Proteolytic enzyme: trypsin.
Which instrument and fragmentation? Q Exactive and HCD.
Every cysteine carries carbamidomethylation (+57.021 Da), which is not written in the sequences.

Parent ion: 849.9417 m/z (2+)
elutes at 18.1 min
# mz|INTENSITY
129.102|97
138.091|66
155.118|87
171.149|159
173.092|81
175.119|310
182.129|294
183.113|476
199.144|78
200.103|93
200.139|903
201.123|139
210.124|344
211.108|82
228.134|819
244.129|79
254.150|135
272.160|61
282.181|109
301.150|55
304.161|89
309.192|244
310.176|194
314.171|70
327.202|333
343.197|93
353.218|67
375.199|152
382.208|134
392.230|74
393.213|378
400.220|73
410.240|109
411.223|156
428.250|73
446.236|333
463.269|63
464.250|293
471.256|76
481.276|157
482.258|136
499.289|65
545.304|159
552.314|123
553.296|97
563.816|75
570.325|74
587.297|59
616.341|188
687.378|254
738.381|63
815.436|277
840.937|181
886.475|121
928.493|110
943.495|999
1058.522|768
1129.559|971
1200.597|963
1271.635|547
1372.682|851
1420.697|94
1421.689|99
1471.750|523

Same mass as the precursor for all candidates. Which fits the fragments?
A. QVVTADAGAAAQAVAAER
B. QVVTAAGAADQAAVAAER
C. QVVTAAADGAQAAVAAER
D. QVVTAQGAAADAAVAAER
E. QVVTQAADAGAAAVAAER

C. b and y ions matched to peaks: 16 for A, 18 for B, 21 for C, 15 for D and 15 for E.

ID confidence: 0.99
Interpreted peaks: y1 (175.119), y2 (304.161), y3 (375.199), y4 (446.236), y5 (545.304), y6 (616.341), y7 (687.378), y8 (815.436), y9 (886.475), y10 (943.495), y11 (1058.522), y12 (1129.559), y13 (1200.597), y14 (1271.635), y15 (1372.682), y16 (1471.750), b2 (228.134), b3 (327.202), b4 (428.250), b5 (499.289), b6 (570.325), b2-H2O (210.124), b2-NH3 (211.108), b3-H2O (309.192), b3-NH3 (310.176), b4-H2O (410.240), b4-NH3 (411.223), b5-H2O (481.276), b5-NH3 (482.258), b6-H2O (552.314), b6-NH3 (553.296), b8-H2O (738.381), a2 (200.139), parent-H2O++ (840.937), internal-VV-CO (171.149), internal-TA (173.092), internal-VT-H2O (183.113), internal-VV (199.144), internal-AQ (200.103), internal-VT (201.123), internal-TAA (244.129), internal-VTA-H2O (254.150), internal-VTA (272.160), internal-VTAA (343.197)